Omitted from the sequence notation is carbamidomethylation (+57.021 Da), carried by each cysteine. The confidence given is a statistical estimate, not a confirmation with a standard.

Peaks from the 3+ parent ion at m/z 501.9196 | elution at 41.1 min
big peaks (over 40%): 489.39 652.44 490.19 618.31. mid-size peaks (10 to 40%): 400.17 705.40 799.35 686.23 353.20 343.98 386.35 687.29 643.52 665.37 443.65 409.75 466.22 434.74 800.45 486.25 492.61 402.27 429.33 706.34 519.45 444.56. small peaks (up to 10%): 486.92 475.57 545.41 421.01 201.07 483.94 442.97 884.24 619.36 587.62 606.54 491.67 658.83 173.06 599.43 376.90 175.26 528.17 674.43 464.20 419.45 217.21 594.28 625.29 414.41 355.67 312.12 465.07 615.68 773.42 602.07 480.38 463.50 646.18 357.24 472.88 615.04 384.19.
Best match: AEERAELSESQVR (secure)
Modified residues: none
Chemical formula: C60H102N20O25
Monoisotopic mass: 1502.7325 Da
Mass error: +3.0 ppm
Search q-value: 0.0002
Order not shown by the fragments: A1-E2, E3-R4, A5-E6, Q11-V12
Fragment ions: 489.39 -> y4 | 652.44 -> y11++ | 618.31 -> y5 | 400.17 -> b7++ | 705.40 -> y6 | 799.35 -> b7 | 686.23 -> b6 | 353.20 -> y6++ | 343.98 -> b6++ | 643.52 -> y11-H2O++ | 665.37 -> b12++ | 443.65 -> b8++ | 409.75 -> y7++ | 434.74 -> b8-H2O++ | 800.45 -> b7 M+1 | 486.25 -> b4 | 402.27 -> y3 | 706.34 -> y6 M+1 | 201.07 -> b2 | 619.36 -> y5 M+1 | 173.06 -> a2 | 175.26 -> y1 | 312.12 -> b3-H2O

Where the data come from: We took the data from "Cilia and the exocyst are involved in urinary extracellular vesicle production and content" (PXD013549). Sample origin: Canis lupus familiaris. Conditions of this sample: strain: MDCK; material: extracellular vesicles from conditioned medium; medium: MEM with 5% exosome-depleted FBS; extract: ultracentrifugation pellet, tryptic digest. enzyme=trypsin. Acquisition was done on LTQ Orbitrap Elite. Fragment tolerance: 0.5 m/z.